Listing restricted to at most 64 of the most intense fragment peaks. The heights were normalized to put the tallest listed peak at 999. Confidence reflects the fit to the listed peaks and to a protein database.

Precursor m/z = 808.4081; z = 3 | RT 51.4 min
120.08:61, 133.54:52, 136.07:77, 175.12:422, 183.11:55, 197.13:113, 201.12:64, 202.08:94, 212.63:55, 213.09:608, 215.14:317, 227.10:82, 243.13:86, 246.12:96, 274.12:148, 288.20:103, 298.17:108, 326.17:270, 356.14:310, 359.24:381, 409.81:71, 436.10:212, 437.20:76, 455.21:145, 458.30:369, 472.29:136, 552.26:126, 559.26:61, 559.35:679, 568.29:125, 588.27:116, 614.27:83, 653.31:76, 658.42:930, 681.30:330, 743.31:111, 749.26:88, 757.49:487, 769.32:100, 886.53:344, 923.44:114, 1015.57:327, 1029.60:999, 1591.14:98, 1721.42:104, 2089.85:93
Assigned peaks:
y6+ 658.42
y5+ 559.35
internal-PD 213.09
y7+ 757.49
y1+ 175.12
y3+ 359.24
y4+ 458.30
y8+ 886.53
internal-PDLPEE 681.30
y9+ 1015.57
a2+ 215.14
internal-PEE 356.14
internal-IPD 326.17
b4+ 455.21
internal-PDLPE 552.26
b5+ 568.29
y2+ 288.20
b2+ 243.13
internal-PSQTAE 614.27
internal-PE 227.10
b4-H2O+ 437.20
internal-VT 201.12
internal-VT-H2O 183.11
Match: EIPDLPEEPSQTAEEVVTVALR selected as M+1 [likely]; EIPDLPEEPSQ[Deamidated]TAEEVVTVALR [long shot]
The 1 Da shift has two readings: isotope or deamidation.
Taxon: Homo sapiens; Precursor neutral mass: 2422.202 Da (M+1 peak)

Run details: The sample was obtained from Homo sapiens. Peptides were produced with trypsin as the protease. The method of fragmentation was HCD.